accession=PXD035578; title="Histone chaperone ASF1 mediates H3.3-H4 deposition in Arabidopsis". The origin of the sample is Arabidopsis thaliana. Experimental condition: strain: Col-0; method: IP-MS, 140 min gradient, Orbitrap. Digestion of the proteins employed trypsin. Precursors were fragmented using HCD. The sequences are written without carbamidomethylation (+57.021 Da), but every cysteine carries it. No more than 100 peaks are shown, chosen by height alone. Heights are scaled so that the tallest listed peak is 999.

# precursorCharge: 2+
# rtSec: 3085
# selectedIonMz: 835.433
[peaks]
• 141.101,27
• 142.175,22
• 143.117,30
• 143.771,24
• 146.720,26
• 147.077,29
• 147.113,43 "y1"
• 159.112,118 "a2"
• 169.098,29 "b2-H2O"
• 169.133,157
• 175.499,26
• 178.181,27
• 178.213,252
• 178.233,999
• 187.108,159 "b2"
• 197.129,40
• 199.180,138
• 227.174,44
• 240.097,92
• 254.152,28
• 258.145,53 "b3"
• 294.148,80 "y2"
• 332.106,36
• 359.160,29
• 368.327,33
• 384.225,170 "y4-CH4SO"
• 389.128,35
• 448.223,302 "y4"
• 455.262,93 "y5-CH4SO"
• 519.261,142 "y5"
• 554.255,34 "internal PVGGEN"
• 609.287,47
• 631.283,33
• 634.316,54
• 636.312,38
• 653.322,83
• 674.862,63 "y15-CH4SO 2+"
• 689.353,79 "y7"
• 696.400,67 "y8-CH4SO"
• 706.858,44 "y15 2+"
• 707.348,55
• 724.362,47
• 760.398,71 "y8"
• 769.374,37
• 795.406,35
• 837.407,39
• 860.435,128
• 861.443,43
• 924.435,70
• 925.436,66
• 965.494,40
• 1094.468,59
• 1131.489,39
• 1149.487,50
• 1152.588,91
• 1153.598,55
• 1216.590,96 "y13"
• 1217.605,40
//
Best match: SVAPVGGENVAAVAPGM[+15.9949]K [98%]
Modifications: oxidation on M17
Molecular formula: C71H120N20O24S
Monoisotopic mass: 1668.8505 Da
Bonds covered: 9 of 17
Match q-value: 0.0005
Measured neutral mass: 1668.851 Da
Specificity: one end was not made by the enzyme